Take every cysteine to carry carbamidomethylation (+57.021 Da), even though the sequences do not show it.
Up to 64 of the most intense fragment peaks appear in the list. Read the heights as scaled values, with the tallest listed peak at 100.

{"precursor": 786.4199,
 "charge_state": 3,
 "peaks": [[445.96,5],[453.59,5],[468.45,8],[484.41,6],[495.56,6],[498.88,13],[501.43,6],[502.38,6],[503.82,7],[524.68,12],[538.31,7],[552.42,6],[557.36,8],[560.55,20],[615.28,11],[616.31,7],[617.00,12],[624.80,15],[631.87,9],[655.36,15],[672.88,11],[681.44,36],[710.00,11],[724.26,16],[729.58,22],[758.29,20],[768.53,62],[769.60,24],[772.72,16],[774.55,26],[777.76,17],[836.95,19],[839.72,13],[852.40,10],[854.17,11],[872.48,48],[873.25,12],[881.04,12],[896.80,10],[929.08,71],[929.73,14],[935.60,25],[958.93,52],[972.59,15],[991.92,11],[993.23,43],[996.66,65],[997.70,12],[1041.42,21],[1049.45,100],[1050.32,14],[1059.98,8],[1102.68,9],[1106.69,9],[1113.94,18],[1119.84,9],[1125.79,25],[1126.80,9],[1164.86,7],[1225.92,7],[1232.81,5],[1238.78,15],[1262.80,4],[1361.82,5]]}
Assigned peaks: 468.45: b9^2, 498.88: y8^2, 538.31: b5, 552.42: y4, 560.55: b11^2, 617.00: b12^2, 655.36: y11^2, 681.44: b13^2, 854.17: y15^2 or b16^2, 935.60: b9, 996.66: y8, 997.70: y8+i, 1119.84: b11, 1125.79: y9, 1126.80: y9+i, 1232.81: b12, 1238.78: y10, 1361.82: b13
Possible sequences:
1. ITHGEINAVIALEPFTVEFEK, probability 0.99
Elemental formula: C109H169N25O33 | Precursor mass error: +2.7 ppm | Share of listed intensity explained: 26% | Protein: Putative long chain fatty acid-CoA ligase VraA (NWMN_2506, A0A0H3KAL4) | Location: 116-136 | Taxon: Staphylococcus aureus | Neutral mass: 2356.238 Da | Order taken from the database: I1-E5, I6-V9, P14-V17, E18-K21

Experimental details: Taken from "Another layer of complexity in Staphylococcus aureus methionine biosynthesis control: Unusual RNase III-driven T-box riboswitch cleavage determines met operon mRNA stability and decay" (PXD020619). The sample under study is from Staphylococcus aureus subsp. aureus str. Newman. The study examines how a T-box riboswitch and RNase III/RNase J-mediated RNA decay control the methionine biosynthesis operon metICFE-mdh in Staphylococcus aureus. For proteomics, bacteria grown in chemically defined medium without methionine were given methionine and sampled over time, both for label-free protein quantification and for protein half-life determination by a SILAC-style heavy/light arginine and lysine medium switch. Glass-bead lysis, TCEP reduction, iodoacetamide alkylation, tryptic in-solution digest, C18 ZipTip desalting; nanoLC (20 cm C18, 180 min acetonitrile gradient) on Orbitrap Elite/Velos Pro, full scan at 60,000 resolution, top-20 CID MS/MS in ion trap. The sample: strain: Newman; material: cells; medium: chemically defined medium without methionine; treatment: methionine addition after methionine deprivation; dose: 10 mM methionine. Protein digestion was performed with trypsin. Fragment tolerance: 0.5 m/z.